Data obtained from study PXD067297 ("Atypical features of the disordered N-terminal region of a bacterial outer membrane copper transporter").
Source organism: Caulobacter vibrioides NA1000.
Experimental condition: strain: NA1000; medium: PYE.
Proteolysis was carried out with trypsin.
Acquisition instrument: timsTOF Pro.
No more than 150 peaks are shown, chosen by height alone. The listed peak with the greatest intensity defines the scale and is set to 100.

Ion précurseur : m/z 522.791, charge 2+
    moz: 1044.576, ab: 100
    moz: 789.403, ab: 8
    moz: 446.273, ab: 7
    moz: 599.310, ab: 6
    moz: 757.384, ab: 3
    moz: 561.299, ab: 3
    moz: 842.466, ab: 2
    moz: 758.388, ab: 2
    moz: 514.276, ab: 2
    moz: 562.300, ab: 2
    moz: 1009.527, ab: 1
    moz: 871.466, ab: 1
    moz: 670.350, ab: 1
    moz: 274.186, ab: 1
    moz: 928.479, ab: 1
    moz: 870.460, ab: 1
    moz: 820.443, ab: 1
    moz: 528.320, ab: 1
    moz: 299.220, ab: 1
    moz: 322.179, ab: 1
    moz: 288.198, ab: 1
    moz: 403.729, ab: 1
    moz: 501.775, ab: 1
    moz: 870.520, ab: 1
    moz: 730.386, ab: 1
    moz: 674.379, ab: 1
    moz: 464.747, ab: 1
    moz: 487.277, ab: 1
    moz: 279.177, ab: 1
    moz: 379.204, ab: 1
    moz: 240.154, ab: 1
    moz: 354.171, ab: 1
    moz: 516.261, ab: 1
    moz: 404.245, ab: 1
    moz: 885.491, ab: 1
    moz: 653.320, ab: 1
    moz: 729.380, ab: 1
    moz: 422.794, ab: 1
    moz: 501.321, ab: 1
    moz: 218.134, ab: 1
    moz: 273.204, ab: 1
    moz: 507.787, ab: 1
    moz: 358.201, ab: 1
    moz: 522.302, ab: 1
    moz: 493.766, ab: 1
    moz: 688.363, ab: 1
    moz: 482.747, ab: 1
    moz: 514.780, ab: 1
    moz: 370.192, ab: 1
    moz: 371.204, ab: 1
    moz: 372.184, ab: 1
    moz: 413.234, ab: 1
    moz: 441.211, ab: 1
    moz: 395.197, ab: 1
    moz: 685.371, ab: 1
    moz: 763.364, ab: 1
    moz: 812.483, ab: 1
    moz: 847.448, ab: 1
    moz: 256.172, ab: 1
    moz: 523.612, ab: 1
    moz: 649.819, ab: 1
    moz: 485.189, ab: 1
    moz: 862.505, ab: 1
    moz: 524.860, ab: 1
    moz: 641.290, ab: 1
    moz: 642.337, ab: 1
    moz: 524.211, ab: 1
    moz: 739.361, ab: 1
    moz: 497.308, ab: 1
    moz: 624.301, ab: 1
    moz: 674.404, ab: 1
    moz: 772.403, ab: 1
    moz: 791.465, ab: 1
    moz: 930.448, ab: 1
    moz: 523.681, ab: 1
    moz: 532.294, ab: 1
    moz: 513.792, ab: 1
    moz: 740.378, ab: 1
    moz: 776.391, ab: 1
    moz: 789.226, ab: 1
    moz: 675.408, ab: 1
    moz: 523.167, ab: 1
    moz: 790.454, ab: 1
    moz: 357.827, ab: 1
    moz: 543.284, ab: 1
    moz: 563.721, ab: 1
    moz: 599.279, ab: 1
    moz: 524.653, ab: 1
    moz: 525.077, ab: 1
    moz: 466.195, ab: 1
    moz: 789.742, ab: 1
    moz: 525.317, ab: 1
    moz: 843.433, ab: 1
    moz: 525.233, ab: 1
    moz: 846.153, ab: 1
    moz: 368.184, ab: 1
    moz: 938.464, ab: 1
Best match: VRDLDASLR
Conf.: near certain
Modifications: none | Calculated monoisotopic mass: 1043.5724 Da | Intensity explained: 84% | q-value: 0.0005 | Source protein: Lactoylglutathione lyase (CCNA_01375, A0A0H3C7Y0) | Neutral mass: 1043.567 Da | Residues whose order the peaks leave open: V1-R2
Peaks accounted for:
256.17,b2
288.20,y2
354.17,b3-17
358.20,y3-17
370.19,b7-18^2+
371.20,b3
446.27,y4
464.75,y8-17^2+
513.79,precursor-18^2+
514.28,precursor-17^2+
514.78,precursor-17^2+ iso1
543.28,y5-18
561.30,y5
562.30,y5 iso1
599.31,b5
653.32,b6-17
670.35,b6
674.38,y6
739.36,b7-18
757.38,b7
758.39,b7 iso1
789.40,y7
842.47,a8
870.46,b8
928.48,y8-17
1044.58,precursor